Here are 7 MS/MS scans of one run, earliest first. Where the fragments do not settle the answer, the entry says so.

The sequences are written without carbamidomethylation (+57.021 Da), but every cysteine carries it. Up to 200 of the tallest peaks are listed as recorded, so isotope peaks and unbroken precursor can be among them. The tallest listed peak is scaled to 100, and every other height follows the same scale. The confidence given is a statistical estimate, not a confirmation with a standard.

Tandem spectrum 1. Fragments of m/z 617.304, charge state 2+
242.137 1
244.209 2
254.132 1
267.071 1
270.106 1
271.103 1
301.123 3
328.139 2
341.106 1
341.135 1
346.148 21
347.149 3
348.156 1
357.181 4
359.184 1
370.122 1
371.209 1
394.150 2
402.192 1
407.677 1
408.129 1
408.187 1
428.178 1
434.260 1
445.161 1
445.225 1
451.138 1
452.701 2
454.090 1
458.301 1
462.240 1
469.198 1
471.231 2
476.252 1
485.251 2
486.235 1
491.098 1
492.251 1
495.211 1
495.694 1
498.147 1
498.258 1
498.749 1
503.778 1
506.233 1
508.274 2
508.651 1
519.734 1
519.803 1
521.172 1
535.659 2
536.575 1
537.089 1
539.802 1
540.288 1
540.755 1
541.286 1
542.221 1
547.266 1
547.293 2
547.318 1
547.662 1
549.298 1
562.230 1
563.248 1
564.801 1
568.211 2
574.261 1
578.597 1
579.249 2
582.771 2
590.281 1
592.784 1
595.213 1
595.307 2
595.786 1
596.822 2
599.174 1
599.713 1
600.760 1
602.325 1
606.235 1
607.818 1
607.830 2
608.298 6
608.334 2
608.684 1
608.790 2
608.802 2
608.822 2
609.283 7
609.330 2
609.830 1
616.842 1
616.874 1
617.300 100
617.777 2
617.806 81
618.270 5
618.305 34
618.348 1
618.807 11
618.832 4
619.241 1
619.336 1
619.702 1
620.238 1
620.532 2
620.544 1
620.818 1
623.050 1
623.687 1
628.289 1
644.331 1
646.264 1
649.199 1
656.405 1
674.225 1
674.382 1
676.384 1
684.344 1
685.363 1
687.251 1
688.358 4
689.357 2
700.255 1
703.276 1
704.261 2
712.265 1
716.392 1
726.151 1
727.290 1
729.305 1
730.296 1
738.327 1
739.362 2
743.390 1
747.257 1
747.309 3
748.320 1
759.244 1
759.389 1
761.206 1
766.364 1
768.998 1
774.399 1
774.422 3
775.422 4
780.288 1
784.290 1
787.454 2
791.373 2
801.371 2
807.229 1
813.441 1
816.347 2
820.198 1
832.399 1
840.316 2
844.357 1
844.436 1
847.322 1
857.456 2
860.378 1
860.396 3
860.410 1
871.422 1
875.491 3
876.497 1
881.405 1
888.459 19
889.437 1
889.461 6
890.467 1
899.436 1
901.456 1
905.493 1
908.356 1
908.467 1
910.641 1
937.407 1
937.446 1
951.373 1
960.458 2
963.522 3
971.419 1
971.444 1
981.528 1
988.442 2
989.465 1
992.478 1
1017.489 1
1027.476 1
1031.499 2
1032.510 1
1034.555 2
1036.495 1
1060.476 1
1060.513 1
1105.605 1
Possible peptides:
1) HPE[Dehydrated]NWTLQAR (0.40)
Assigned peaks: b3-H2O at 328.139, b3 at 346.148, b3 isotope at 347.149, y3-NH3 at 357.181, p-H2O^2 at 608.298, p-NH3^2 at 608.790, p^2 at 617.300, p^2 isotope at 617.806, a5 at 618.270, p^2 2nd isotope at 618.305, p^2 3rd isotope at 618.807, b5 at 646.264, b6-H2O at 729.305, b6 at 747.309, y6 at 774.422, a7 at 832.399, b7 at 860.396, y7-NH3 at 871.422, y7 at 888.459, y7 isotope at 889.461, y7 2nd isotope at 890.467, a8 at 960.458, b8-NH3 at 971.419, b8 at 988.442

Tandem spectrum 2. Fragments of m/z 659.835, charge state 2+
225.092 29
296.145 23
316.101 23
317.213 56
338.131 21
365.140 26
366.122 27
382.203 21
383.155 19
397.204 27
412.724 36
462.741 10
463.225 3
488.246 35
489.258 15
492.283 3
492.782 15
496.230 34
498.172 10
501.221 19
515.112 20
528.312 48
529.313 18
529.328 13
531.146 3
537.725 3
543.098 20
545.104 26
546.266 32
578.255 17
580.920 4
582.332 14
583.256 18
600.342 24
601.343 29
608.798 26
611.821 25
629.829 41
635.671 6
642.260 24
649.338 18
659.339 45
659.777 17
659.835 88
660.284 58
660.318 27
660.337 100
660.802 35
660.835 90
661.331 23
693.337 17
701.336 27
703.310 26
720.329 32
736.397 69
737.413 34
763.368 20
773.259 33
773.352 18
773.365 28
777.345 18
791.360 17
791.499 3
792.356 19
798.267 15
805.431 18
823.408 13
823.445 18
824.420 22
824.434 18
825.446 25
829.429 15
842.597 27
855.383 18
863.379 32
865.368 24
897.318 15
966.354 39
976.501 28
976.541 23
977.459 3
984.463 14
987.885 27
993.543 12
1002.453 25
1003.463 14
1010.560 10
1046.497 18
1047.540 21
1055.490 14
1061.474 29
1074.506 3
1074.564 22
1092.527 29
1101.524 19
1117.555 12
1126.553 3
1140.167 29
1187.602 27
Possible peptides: none found

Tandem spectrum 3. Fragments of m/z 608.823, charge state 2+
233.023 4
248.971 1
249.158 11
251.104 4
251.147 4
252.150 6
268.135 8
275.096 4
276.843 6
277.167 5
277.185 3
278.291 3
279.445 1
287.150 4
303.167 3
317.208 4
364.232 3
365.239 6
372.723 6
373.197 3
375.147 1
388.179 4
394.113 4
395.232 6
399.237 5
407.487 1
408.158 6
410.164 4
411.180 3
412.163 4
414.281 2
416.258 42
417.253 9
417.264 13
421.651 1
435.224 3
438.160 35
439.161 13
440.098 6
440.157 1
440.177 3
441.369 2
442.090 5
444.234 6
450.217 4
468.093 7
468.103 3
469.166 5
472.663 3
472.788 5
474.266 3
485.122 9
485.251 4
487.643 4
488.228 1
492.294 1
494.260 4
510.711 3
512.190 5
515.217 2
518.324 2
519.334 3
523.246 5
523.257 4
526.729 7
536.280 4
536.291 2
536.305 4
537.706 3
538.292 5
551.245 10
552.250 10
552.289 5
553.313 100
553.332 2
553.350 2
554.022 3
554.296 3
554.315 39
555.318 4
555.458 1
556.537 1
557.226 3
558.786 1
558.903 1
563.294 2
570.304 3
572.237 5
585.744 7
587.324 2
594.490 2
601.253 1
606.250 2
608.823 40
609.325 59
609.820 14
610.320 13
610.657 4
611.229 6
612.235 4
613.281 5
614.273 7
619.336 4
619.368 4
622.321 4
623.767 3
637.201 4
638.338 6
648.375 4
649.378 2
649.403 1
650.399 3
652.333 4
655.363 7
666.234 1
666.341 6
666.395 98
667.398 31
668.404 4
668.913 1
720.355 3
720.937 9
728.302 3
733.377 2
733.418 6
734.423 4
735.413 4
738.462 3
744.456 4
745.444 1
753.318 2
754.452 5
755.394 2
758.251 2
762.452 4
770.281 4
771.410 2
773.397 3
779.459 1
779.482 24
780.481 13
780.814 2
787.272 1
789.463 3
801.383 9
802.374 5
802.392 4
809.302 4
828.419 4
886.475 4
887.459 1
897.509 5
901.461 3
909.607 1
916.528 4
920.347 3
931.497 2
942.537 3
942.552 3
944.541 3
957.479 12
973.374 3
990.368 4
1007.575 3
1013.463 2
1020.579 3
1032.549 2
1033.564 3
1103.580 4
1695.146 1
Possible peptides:
1) [Glu->pyro-Glu]-EYYLLHLQR (0.50)
Assigned peaks: int. LH at 251.147, b2 at 275.096, y4^2 at 277.167, int. LLH at 364.232, y3-NH3 at 399.237, a3 at 410.164, y3 at 416.258, y3 isotope at 417.264, b3 at 438.160, b3 isotope at 439.161, a4 at 523.246, y4-NH3 at 536.291, b4 at 551.245, y4 at 553.313, p^2 at 608.823, p^2 isotope at 609.325, y5 at 666.395, y5 isotope at 667.398, y5 2nd isotope at 668.404, y6-NH3 at 762.452, y6 at 779.482, y6 isotope at 780.481, b6 at 801.383, b6 isotope at 802.392, y7 at 942.552

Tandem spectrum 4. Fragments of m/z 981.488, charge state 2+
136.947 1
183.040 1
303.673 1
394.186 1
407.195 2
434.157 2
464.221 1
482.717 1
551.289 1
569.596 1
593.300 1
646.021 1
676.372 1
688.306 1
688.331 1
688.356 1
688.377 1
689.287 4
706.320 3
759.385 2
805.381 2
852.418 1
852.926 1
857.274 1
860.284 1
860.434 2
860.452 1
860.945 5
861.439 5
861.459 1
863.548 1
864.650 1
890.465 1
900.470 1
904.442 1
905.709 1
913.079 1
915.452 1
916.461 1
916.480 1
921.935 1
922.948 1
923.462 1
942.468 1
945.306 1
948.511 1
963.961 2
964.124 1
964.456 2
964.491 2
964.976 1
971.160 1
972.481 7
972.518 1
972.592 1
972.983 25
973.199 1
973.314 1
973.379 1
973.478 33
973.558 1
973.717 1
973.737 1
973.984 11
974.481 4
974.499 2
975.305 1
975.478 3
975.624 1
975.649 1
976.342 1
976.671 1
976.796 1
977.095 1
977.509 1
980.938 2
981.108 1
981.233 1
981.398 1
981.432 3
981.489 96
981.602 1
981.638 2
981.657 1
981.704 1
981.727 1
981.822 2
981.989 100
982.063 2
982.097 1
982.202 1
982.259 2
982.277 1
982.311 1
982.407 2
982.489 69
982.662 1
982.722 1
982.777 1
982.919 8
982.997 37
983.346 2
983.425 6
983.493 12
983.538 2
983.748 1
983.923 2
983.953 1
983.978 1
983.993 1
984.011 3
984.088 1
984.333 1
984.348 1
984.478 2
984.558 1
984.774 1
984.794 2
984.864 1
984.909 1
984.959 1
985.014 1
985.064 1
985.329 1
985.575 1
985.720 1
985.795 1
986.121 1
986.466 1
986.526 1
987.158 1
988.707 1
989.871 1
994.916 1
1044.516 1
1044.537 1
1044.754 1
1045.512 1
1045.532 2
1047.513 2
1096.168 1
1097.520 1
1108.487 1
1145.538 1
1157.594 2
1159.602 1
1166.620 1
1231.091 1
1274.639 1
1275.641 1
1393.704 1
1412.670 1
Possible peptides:
1) QNPQTHVIENLHAAAYR (0.70)
Assigned peaks: int. PQTH at 464.221, y5 at 551.289, int. PQTHVI at 676.372, b6-H2O at 688.306, y6 at 688.356, b6-NH3 at 689.287, b6 at 706.320, b7 at 805.381, y15^2 at 860.452, b8-H2O at 900.470, p-H2O^2 at 972.481, p-NH3^2 at 972.983, p^2 at 981.489, y9 at 1044.516, y9 isotope at 1045.512, b9 at 1047.513, y10 at 1157.594, b11 at 1274.639, b11 isotope at 1275.641, b12-H2O at 1393.704

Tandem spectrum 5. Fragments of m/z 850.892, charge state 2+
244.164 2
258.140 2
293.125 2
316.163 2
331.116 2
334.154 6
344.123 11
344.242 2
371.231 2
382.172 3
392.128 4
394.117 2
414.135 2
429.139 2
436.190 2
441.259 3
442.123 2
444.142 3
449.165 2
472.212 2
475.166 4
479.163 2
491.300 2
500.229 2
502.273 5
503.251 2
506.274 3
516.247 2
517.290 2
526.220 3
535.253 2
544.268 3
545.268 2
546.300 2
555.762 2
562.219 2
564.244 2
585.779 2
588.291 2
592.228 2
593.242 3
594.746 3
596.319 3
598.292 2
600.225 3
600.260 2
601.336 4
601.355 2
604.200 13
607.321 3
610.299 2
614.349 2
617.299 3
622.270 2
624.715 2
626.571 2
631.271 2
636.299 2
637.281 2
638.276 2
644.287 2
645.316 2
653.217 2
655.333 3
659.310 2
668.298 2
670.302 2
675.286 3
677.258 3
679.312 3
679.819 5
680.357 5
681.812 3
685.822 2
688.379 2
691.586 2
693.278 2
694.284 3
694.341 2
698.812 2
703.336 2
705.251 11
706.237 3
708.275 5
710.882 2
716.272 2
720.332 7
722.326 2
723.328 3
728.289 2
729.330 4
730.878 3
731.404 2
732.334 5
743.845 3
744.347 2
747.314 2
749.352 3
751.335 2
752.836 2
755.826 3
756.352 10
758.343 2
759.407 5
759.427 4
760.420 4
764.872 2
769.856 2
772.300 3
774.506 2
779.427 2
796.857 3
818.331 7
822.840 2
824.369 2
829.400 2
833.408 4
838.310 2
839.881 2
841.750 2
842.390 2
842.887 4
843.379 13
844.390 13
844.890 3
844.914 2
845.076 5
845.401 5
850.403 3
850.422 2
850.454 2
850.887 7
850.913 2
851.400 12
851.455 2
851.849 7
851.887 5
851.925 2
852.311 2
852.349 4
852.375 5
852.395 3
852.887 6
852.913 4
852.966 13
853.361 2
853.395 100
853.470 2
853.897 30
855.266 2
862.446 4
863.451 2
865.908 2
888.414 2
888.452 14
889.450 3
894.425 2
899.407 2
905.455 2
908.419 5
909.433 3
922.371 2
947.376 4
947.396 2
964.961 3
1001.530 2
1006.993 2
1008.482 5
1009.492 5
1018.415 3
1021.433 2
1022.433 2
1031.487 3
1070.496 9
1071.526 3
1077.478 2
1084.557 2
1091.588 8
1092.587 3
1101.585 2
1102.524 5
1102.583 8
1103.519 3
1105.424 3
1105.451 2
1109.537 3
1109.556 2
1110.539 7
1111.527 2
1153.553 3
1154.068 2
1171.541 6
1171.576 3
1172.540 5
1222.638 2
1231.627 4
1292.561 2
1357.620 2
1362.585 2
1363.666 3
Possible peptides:
1) MMESLTNDVYDAALK (0.65)
Assigned peaks: b3 at 392.128, b4 at 479.163, y5 at 517.290, y12^2 at 655.333, b6-H2O at 675.286, y6 at 680.357, b6 at 693.278, y7 at 779.427, p-NH3^2 at 842.390, p-NH3^2 isotope at 842.887, p^2 at 850.887, b8 at 922.371, y9 at 1008.482, y9 isotope at 1009.492, b9 at 1021.433, b9 isotope at 1022.433, y10 at 1109.537, y11 at 1222.638

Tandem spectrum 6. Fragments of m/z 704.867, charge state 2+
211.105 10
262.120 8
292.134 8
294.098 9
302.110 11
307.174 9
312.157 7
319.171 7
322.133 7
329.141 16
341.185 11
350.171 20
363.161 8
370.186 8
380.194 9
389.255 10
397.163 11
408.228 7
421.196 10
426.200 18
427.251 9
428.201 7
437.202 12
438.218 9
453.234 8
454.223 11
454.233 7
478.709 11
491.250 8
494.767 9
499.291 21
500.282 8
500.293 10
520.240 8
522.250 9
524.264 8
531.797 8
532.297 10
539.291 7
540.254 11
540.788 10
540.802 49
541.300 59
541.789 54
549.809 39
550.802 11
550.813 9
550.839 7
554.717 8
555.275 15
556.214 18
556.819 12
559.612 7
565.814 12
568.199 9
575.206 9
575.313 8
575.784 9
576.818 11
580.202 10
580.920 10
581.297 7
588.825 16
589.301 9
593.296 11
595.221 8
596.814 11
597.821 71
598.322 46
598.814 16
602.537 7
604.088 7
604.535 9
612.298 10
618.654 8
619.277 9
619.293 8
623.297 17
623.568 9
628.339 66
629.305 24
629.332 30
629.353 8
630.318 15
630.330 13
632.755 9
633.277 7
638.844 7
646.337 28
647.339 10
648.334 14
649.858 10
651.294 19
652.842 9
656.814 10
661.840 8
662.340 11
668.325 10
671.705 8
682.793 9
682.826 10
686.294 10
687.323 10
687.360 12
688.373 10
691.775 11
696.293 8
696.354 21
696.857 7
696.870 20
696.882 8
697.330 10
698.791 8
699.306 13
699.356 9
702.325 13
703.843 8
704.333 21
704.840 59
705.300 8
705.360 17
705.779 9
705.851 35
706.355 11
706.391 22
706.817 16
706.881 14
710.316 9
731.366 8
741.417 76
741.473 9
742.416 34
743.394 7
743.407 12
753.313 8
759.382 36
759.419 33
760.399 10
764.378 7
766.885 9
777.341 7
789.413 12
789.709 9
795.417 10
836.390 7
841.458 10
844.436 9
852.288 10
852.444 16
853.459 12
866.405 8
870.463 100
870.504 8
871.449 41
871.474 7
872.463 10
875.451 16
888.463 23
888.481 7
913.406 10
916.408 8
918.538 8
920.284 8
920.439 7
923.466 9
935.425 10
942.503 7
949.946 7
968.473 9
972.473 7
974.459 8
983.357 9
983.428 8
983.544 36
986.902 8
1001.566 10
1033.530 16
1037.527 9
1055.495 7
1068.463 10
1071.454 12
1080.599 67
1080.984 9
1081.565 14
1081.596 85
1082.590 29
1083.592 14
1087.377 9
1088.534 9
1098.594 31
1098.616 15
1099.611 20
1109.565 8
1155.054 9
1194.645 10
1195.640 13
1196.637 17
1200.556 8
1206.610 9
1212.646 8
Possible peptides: no reliable match

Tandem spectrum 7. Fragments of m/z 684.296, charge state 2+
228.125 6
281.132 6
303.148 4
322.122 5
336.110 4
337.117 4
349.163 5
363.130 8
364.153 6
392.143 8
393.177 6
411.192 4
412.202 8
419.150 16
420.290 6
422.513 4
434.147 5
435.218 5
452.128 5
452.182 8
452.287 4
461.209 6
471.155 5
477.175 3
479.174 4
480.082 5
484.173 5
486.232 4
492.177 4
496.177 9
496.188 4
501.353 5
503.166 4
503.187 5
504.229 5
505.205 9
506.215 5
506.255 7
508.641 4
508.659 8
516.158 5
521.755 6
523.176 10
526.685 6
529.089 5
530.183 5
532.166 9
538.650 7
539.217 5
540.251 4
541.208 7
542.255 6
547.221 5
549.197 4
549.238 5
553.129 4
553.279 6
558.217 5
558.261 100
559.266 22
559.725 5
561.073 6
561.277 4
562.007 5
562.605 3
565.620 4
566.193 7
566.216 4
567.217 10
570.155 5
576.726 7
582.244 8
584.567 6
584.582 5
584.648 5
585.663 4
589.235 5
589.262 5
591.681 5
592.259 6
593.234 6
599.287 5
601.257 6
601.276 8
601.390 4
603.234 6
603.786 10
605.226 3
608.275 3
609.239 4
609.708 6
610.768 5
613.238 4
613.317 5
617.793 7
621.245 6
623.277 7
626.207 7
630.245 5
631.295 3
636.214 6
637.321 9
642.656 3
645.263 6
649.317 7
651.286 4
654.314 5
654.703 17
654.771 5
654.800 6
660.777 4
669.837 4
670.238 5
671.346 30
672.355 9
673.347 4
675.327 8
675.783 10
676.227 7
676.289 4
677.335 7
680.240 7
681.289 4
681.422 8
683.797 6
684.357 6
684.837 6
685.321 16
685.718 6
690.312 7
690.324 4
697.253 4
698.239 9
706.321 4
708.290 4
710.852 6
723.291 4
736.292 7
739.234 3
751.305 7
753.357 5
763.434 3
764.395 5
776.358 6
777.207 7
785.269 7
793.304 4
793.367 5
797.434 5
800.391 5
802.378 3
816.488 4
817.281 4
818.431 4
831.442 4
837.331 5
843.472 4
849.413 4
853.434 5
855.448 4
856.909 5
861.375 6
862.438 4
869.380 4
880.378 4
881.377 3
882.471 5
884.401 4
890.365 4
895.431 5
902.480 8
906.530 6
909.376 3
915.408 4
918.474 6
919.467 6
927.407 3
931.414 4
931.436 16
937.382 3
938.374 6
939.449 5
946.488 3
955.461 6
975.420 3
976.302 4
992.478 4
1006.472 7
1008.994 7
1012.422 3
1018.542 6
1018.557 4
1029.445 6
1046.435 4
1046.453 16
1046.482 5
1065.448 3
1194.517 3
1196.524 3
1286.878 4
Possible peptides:
1) SSFDEMLPGTHF (0.85)
PTMs: none
Assigned peaks: y2 at 303.148, int. FDE at 392.143, b4-H2O at 419.150, y4 at 461.209, int. SFDE at 479.174, y5-H2O at 540.251, y5 at 558.261, y5 isotope at 559.266, y6 at 671.346, y6 isotope at 672.355, p-NH3^2 at 675.783, p-NH3^2 isotope at 676.289, b6 at 697.253, y7 at 802.378, y8 at 931.436, y9 at 1046.453, b10 at 1065.448

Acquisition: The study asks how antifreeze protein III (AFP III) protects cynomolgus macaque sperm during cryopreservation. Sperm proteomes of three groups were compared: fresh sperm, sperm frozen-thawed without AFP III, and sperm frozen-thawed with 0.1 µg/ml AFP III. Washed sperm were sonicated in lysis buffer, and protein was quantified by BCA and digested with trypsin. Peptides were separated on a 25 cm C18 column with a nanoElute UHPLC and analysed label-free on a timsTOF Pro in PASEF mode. Recorded for this sample: organism: Macaca fascicularis; material: sperm. Proteins were cut into peptides with trypsin. Acquired on timsTOF Pro.